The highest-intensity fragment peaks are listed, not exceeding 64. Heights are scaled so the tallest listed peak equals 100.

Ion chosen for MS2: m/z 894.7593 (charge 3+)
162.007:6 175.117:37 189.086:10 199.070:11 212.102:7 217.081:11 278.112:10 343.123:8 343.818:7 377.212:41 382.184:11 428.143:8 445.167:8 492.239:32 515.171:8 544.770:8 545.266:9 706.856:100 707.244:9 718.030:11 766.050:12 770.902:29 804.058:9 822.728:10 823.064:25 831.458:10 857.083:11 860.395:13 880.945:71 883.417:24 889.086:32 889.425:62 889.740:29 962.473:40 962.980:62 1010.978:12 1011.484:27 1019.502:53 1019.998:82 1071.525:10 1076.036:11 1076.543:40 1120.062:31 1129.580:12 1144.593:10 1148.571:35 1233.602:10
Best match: DTGNGSLNYGYKPGGIPIDRDDTTR, probability 99%
PTMs: none | Elemental formula: C113H176N34O42 | Explained intensity: 75% | Cleavages seen: 13 of 24 | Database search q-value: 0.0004 | Measured neutral mass: 2681.256 Da | Stretches of unproven order: D1-T2, G3-G5, G10-Y11, P13-I16, P17-D19, R20-D21
Marked peaks: 175.117 -> y1; 189.086 -> a2; 199.070 -> b2-H2O; 212.102 -> int. PGG; 217.081 -> b2; 278.112 -> int. NY; 377.212 -> y3; 382.184 -> y6(2+); 428.143 -> b5-NH3; 445.167 -> b5; 492.239 -> y4; 515.171 -> b6-NH3; 544.770 -> y9(2+); 706.856 -> y13(2+); 770.902 -> y14(2+); 822.728 -> y23(3+); 823.064 -> y23(3+) iso1; 860.395 -> y7-H2O; 880.945 -> y16(2+); 889.086 -> prec-NH3(3+); 889.425 -> prec-NH3(3+) iso1; 962.473 -> y17(2+); 962.980 -> y17(2+) iso1; 1010.978 -> y18-NH3(2+); 1011.484 -> y18-NH3(2+) iso1; 1019.502 -> y18(2+); 1019.998 -> y18(2+) iso1; 1076.036 -> y19(2+); 1233.602 -> y23(2+)

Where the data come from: The proteins underwent trypsin digestion. Instrument used: Q Exactive.